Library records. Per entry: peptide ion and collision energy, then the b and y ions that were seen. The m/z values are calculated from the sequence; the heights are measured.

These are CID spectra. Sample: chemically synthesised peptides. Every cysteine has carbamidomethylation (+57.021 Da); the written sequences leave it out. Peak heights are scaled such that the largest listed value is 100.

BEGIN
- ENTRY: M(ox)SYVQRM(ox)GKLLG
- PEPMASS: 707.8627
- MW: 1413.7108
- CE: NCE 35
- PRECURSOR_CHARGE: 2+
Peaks
m/z 235.075 I 8.7 "b2"
m/z 398.138 I 13.0 "b3"
m/z 464.704 I 4.3 "b7^2"
m/z 497.206 I 8.7 "b4"
m/z 509.297 I 21.7 "y9^2"
m/z 557.263 I 26.1 "b9^2"
m/z 590.829 I 8.7 "y10^2"
m/z 613.805 I 100.0 "b10^2"
m/z 634.359 I 8.7 "y6"
m/z 670.347 I 100.0 "b11^2"
m/z 781.366 I 8.7 "b6"
m/z 790.460 I 8.7 "y7"
m/z 918.519 I 13.0 "y8"
m/z 928.402 I 8.7 "b7"
m/z 985.423 I 8.7 "b8"
m/z 1017.587 I 8.7 "y9"
m/z 1113.518 I 8.7 "b9"
END

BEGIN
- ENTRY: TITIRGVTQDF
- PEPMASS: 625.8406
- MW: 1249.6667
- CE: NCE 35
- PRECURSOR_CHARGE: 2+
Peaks
m/z 215.139 I 12.0 "b2"
m/z 281.113 I 16.0 "y2"
m/z 316.187 I 5.0 "b3"
m/z 371.235 I 1.0 "b7^2"
m/z 409.172 I 11.0 "y3"
m/z 411.709 I 7.0 "y7^2"
m/z 429.271 I 2.0 "b4"
m/z 468.251 I 3.0 "y8^2"
m/z 485.788 I 5.0 "b9^2"
m/z 510.219 I 55.0 "y4"
m/z 518.775 I 40.0 "y9^2"
m/z 543.301 I 93.0 "b10^2"
m/z 575.317 I 3.0 "y10^2"
m/z 585.372 I 30.0 "b5"
m/z 609.288 I 14.0 "y5"
m/z 642.393 I 3.0 "b6"
m/z 666.309 I 19.0 "y6"
m/z 741.462 I 100.0 "b7"
m/z 822.410 I 18.0 "y7"
m/z 842.509 I 29.0 "b8"
m/z 935.495 I 10.0 "y8"
m/z 970.568 I 41.0 "b9"
m/z 1036.542 I 61.0 "y9"
m/z 1085.595 I 8.0 "b10"
END

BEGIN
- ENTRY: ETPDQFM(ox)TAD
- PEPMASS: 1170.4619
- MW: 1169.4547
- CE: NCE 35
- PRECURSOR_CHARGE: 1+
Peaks
m/z 453.165 I 1.0 "y4"
m/z 571.236 I 2.0 "b5"
m/z 600.233 I 6.0 "y5"
m/z 718.304 I 15.0 "b6"
m/z 728.292 I 5.0 "y6"
m/z 865.340 I 11.0 "b7"
m/z 940.372 I 100.0 "y8"
m/z 966.387 I 11.0 "b8"
m/z 1037.424 I 47.0 "b9"
END

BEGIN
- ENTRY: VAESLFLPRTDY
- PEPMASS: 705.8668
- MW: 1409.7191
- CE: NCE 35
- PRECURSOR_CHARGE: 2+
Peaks
m/z 300.155 I 3.0 "b3"
m/z 387.187 I 1.0 "b4"
m/z 398.156 I 1.0 "y3"
m/z 500.271 I 15.0 "b5"
m/z 554.257 I 3.0 "y4"
m/z 556.293 I 2.0 "y9^2"
m/z 557.816 I 3.0 "b10^2"
m/z 615.330 I 100.0 "b11^2"
m/z 620.814 I 4.0 "y10^2"
m/z 647.340 I 13.0 "b6"
m/z 651.310 I 81.0 "y5"
m/z 760.424 I 35.0 "b7"
m/z 764.394 I 32.0 "y6"
m/z 857.477 I 2.0 "b8"
m/z 911.462 I 56.0 "y7"
m/z 1013.578 I 2.0 "b9"
m/z 1024.546 I 4.0 "y8"
m/z 1111.578 I 5.0 "y9"
m/z 1114.625 I 2.0 "b10"
m/z 1229.652 I 3.0 "b11"
m/z 1240.621 I 2.0 "y10"
END

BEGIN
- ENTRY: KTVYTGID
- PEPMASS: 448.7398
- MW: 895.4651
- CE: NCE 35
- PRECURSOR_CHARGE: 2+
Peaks
m/z 134.045 I 14.0 "y1"
m/z 230.150 I 3.0 "b2"
m/z 247.129 I 3.0 "y2"
m/z 304.150 I 6.0 "y3"
m/z 329.218 I 11.0 "b3"
m/z 382.221 I 20.0 "b7^2"
m/z 405.198 I 21.0 "y4"
m/z 492.282 I 21.0 "b4"
m/z 568.261 I 18.0 "y5"
m/z 593.329 I 12.0 "b5"
m/z 650.351 I 25.0 "b6"
m/z 667.330 I 3.0 "y6"
m/z 763.435 I 100.0 "b7"
END